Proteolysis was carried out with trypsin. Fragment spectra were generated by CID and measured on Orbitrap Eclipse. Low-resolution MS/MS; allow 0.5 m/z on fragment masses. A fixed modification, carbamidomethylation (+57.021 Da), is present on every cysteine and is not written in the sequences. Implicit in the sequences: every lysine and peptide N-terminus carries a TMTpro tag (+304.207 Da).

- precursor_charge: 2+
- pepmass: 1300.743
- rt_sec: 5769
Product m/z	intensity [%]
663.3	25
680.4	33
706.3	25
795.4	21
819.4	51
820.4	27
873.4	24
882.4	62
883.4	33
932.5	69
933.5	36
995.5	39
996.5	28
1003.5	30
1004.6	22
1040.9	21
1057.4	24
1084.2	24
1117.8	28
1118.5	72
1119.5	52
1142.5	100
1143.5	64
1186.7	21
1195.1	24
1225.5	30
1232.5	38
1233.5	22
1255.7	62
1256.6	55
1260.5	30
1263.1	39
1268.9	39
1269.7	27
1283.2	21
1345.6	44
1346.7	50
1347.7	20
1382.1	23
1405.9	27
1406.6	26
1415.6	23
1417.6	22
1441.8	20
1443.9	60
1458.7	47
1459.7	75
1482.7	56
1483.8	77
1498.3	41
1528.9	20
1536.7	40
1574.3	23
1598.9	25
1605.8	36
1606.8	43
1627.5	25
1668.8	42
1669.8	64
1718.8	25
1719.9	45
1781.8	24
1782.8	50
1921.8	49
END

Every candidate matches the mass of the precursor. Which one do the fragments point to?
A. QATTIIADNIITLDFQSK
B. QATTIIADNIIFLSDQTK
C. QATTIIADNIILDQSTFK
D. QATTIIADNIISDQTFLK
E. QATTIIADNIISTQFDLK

B, sequence QATTIIADNIIFLSDQTK.

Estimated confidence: 99%
Fragment ions: 680.4 is y(3), 795.4 is y(4), 882.4 is y(5), 995.5 is y(6), 1142.5 is y(7), 1255.7 is y(8), 1482.7 is y(10), 1668.8 is y(12), 1781.8 is y(13), 706.3 is b(4), 819.4 is b(5), 932.5 is b(6), 1003.5 is b(7), 1118.5 is b(8), 1232.5 is b(9), 1345.6 is b(10), 1458.7 is b(11), 1605.8 is b(12), 1718.8 is b(13), 663.3 is y(3)-NH3, 1441.8 is b(11)-NH3, 820.4 is b(5) iso1, 883.4 is y(5) iso1, 933.5 is b(6) iso1, 996.5 is y(6) iso1, 1004.6 is b(7) iso1, 1119.5 is b(8) iso1, 1143.5 is y(7) iso1, 1233.5 is b(9) iso1, 1256.6 is y(8) iso1, 1606.8 is b(12) iso1